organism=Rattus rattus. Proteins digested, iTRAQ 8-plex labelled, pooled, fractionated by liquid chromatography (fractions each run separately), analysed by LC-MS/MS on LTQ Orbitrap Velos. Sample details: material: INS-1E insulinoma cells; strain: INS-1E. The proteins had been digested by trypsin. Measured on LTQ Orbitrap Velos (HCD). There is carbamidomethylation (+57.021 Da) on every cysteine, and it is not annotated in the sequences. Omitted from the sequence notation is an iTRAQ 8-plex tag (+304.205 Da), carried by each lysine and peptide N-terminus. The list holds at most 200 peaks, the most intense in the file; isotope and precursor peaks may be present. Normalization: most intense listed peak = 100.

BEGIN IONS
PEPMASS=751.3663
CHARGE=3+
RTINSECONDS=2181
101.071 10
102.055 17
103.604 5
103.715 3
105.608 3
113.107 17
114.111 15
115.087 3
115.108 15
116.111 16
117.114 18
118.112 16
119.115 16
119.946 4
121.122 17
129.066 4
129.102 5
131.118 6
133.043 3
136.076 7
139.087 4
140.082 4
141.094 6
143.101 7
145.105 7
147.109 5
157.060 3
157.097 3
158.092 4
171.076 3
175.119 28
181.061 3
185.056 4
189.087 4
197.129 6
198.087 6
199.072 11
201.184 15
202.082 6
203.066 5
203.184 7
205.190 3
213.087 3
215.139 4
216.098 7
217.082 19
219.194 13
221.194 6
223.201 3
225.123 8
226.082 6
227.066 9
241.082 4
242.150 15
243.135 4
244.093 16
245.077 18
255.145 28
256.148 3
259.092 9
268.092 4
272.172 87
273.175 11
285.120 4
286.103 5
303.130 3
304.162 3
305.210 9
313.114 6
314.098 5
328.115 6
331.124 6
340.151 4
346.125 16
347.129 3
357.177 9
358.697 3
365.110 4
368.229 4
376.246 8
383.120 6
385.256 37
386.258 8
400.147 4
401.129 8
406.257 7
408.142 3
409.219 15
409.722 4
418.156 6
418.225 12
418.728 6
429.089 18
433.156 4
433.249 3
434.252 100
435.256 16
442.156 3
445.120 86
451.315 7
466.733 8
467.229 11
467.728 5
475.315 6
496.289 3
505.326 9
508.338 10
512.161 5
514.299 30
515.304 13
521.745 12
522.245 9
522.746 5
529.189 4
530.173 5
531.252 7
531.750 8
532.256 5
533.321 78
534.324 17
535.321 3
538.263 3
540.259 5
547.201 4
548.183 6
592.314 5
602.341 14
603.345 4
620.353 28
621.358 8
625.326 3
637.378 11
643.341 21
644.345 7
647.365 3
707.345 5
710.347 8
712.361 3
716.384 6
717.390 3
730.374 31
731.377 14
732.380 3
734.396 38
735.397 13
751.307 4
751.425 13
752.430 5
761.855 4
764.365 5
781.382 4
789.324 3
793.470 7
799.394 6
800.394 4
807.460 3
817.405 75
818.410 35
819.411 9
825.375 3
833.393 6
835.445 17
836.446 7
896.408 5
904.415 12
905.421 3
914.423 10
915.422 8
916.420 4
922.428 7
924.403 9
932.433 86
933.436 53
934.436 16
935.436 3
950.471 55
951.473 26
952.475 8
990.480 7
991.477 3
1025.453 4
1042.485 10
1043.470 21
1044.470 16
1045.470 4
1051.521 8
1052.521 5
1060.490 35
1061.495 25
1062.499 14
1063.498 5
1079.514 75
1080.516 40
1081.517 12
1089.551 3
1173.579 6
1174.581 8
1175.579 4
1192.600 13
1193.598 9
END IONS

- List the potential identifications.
  EVSNTDELQDSSEELPR - near certain, 99%

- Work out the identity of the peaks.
  101.071 = imm(Q) | 102.055 = imm(E) | 113.107 = tag reporter | 114.111 = tag reporter | 115.108 = tag reporter | 116.111 = tag reporter | 117.114 = tag reporter | 118.112 = tag reporter | 119.115 = tag reporter | 121.122 = tag reporter | 158.092 = y1-NH3 | 175.119 = y1 | 185.056 = internal-DS-H2O | 189.087 = internal-TD-CO | 198.087 = internal-NT-H2O | 199.072 = internal-TD-H2O | 202.082 = internal-SN | 203.066 = internal-DS | 215.139 = internal-EL-CO | 216.098 = internal-NT | 217.082 = internal-TD | 225.123 = internal-EL-H2O | 227.066 = internal-DE-H2O | 241.082 = internal-EE-H2O | 242.150 = internal-LQ | 243.135 = internal-EL | 244.093 = internal-QD | 245.077 = internal-DE | 255.145 = y2-NH3 | 256.148 = y2-NH3 isotope | 259.092 = internal-EE | 272.172 = y2 | 273.175 = y2 isotope | 285.120 = internal-SNT-H2O | 303.130 = internal-SNT | 305.210 = cleaved tag | 313.114 = internal-NTD-H2O | 328.115 = internal-TDE-H2O | 331.124 = internal-NTD | 346.125 = internal-TDE | 347.129 = internal-TDE isotope | 357.177 = y6-NH3(2+) | 368.229 = y3-NH3 | 385.256 = y3 | 386.258 = y3 isotope | 406.257 = a1 | 418.156 = internal-SNTD | 433.156 = internal-SSEE | 434.252 = b1 | 435.256 = b1 isotope | 496.289 = y4-H2O | 505.326 = a2 | 514.299 = y4 | 515.304 = y4 isotope | 521.745 = y9-H2O(2+) | 522.245 = y9-H2O(2+) isotope | 522.746 = y9-H2O(2+) 2nd isotope | 533.321 = b2 | 534.324 = b2 isotope | 535.321 = b2 2nd isotope | 602.341 = b3-H2O | 603.345 = b3-H2O isotope | 620.353 = b3 | 621.358 = b3 isotope | 625.326 = y5-H2O | 643.341 = y5 | 644.345 = y5 isotope | 712.361 = y6-H2O | 716.384 = b4-H2O | 717.390 = b4-H2O isotope | 730.374 = y6 | 731.377 = y6 isotope | 732.380 = y6 2nd isotope | 734.396 = b4 | 735.397 = b4 isotope | 799.394 = y7-H2O | 800.394 = y7-H2O isotope | 807.460 = a5 | 817.405 = y7 | 818.410 = y7 isotope | 819.411 = y7 2nd isotope | 835.445 = b5 | 836.446 = b5 isotope | 914.423 = y8-H2O | 915.422 = y8-H2O isotope | 916.420 = y8-H2O 2nd isotope | 932.433 = y8 | 933.436 = y8 isotope | 934.436 = y8 2nd isotope | 935.436 = y8 3rd isotope | 950.471 = b6 | 951.473 = b6 isotope | 952.475 = b6 2nd isotope | 1042.485 = y9-H2O | 1043.470 = y9-NH3 | 1044.470 = y9-NH3 isotope | 1045.470 = y9-NH3 2nd isotope | 1051.521 = a7 | 1052.521 = a7 isotope | 1060.490 = y9 | 1061.495 = y9 isotope | 1062.499 = y9 2nd isotope | 1063.498 = y9 3rd isotope | 1079.514 = b7 | 1080.516 = b7 isotope | 1081.517 = b7 2nd isotope | 1173.579 = y10 | 1174.581 = b8-H2O | 1175.579 = b8-H2O isotope | 1192.600 = b8 | 1193.598 = b8 isotope

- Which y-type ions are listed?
  y1, y2, y3, y4, y5, y6, y7, y8, y9 and y10.

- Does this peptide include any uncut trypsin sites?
  Count: 0.